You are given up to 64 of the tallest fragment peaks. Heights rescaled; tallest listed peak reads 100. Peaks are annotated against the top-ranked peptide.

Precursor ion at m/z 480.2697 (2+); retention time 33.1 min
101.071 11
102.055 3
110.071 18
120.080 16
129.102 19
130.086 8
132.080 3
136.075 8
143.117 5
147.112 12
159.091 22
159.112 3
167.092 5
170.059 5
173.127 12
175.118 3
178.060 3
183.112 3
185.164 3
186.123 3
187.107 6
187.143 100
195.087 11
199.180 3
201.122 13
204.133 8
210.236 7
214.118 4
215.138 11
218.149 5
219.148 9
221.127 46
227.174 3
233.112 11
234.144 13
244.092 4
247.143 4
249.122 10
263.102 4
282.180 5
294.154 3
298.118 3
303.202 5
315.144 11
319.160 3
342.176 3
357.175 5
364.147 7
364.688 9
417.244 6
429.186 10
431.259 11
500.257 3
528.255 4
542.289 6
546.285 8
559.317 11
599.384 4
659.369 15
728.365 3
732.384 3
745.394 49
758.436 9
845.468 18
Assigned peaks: Q immonium (101.071), y1-H2O (129.102), y1-NH3 (130.086), y1 (147.112), W immonium (159.091), int. NV-CO (186.123), a2 (187.143), y2-NH3 (201.122), int. NV (214.118), b2 (215.138), y2 (218.149), int. WQ (315.144), int. QNV (342.176), y6-NH3^2 (364.688), int. WQN (429.186), y4 (431.259), int. WQNV (528.255), y5-NH3 (542.289), y5 (559.317), y6-NH3 (728.365), y6 (745.394)
Best candidate: TIWQNVAK
Estimated confidence: very high, 99%
Modifications: none | Precursor error: +1.3 ppm | Share of listed intensity explained: 50% | Bond coverage: 5 of 7 | Order taken from the database: T1-I2, N5-V6

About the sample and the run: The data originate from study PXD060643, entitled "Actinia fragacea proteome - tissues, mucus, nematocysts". Sample organism: Actinia fragacea. Recorded for this sample: extract: SDT buffer protein extract, trypsin digest. The digesting enzyme was trypsin. Instrument of acquisition: Q Exactive HF.